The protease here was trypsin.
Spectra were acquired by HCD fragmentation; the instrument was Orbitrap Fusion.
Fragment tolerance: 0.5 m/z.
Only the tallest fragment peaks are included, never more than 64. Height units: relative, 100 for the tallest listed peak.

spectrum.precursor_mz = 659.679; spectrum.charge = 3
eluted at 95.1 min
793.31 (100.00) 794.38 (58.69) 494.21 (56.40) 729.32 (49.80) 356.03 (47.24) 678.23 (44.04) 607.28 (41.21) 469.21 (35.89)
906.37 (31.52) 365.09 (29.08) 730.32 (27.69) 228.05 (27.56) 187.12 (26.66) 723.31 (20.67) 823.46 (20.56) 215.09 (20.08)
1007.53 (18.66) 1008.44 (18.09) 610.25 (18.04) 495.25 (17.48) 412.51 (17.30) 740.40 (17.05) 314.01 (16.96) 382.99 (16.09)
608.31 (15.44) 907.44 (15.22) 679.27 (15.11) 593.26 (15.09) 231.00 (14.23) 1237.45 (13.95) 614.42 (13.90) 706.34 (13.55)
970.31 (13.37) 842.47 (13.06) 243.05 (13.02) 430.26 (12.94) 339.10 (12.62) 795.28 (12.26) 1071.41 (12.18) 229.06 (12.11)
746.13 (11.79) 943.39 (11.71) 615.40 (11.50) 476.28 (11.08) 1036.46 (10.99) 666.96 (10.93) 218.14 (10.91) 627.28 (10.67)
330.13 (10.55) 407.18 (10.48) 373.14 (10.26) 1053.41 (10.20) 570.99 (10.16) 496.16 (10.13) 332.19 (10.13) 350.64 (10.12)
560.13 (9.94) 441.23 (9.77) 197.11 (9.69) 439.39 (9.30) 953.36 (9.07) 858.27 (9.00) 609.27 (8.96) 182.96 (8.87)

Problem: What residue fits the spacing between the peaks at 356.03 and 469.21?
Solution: Taking the difference yields 113.18, in agreement with leucine or isoleucine (L/I), residue mass 113.08.

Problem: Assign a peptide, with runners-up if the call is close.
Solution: LNQIGTITETLDAIEM[+15.9949]AK, 99%

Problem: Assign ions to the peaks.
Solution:
218.14  y2 +AK
365.09  y3 +M[+15.9949]
494.21  y4 +E
607.28  y5 +I
678.23  y6 +A
793.31  y7 +D
906.37  y8 +L
1007.53  y9 +T
1237.45  y11 +TE
228.05  b2 +LN
356.03  b3 +Q
469.21  b4 +I
627.28  b6 +GT
740.40  b7 +I
1071.41  b10 +TET
593.26  b11 2+ +L
666.96  y12-H2O 2+
339.10  b3-NH3
723.31  b7-NH3
823.46  b8-H2O
441.23  a4
610.25  b6-NH3 or y11-H2O 2+
495.25  y4 isotope
608.31  y5 isotope
679.27  y6 isotope
794.38  y7 isotope
907.44  y8 isotope

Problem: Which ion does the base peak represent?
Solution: For m/z 793.31, the assignment is y7: the last 7 residues (DAIEMAK), charge 1+.

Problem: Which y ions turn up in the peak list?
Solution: y2, y3, y4, y5, y6, y7, y8, y9 and y11.

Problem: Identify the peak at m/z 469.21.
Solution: What appears at m/z 469.21 is b4, namely the first 4 residues (LNQI), charge 1+.